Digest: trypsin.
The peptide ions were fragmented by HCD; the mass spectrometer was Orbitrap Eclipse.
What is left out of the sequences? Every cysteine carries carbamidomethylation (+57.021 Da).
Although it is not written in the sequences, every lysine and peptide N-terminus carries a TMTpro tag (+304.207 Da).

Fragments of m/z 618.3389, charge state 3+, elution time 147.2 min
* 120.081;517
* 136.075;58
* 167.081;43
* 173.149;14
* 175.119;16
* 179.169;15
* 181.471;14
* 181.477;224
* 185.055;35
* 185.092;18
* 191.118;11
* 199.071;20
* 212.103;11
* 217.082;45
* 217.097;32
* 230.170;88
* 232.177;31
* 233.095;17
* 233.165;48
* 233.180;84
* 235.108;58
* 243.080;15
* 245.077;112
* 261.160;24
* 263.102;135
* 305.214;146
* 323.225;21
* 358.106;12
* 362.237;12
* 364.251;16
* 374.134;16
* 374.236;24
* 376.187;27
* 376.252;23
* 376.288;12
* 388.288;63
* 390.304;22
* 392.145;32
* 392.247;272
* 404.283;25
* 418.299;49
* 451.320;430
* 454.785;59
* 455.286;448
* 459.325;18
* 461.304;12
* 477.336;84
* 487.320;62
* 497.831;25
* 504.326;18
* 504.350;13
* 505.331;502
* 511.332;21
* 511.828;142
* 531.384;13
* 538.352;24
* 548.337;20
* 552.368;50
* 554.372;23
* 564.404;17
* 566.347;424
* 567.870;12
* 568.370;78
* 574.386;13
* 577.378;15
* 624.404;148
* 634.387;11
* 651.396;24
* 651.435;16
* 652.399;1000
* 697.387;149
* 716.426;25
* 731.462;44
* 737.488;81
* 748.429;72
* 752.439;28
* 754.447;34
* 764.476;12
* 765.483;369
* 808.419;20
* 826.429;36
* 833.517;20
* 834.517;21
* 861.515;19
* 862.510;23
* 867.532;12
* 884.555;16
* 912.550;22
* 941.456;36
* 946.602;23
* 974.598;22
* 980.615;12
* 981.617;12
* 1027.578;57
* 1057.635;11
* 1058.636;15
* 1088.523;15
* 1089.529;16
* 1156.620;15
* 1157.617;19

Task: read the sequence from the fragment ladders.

The precursor has m/z 618.3389 and charge 3+, which gives a neutral mass of 1851.995 Da.

y series read C-terminus first; origin at water plus a proton (19.018):
y1 451.320: +432.302 = K(+304.21)
y2 566.347: +115.027 = D
y3 697.387: +131.040 = M
y4 826.429: +129.042 = E
y5 941.456: +115.027 = D
y6 1088.523: +147.067 = F
Step from the last y ion to MH+: 764.48 = a gap that this step does not resolve

The b-ion series, read from the N-terminus, with a start of 1.007 (one proton):
b1 392.247: +391.240 = S with the terminal +304.21
b2 505.331: +113.084 = L/I
b3 652.399: +147.068 = F
b4 765.483: +113.084 = L/I
b5 912.550: +147.067 = F
b6 1027.578: +115.028 = D
b7 1156.620: +129.042 = E
What is left from the last b ion to MH+ less water: 678.37 = a gap that this step does not resolve

The spectrum is assigned to SIFIFDEMDK, calculated mass 1851.994 Da. The steps do not tell L from I, so the letters chosen there are not shown by the ladders.

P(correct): 90%
Next best: SLFLFDEMDK (5%)
Peak annotations (first sequence):
mz,ion
120.081,immonium F
217.082,int DE-28
233.165,int IF-28
235.108,int FD-28
245.077,int DE
261.160,int IF
263.102,int FD
305.214,cleaved tag
364.251,a1
374.134,int FDE-18
376.187,int IFD
392.145,int FDE
392.247,b1
451.320,y1
477.336,a2
487.320,b2-18
505.331,b2
548.337,y2-18
566.347,y2
624.404,a3
634.387,b3-18
652.399,b3
697.387,y3
737.488,a4
765.483,b4
808.419,y4-18
826.429,y4
884.555,a5
912.550,b5
941.456,y5
1027.578,b6
1088.523,y6
1089.529,y6 13C
1156.620,b7
1157.617,b7 13C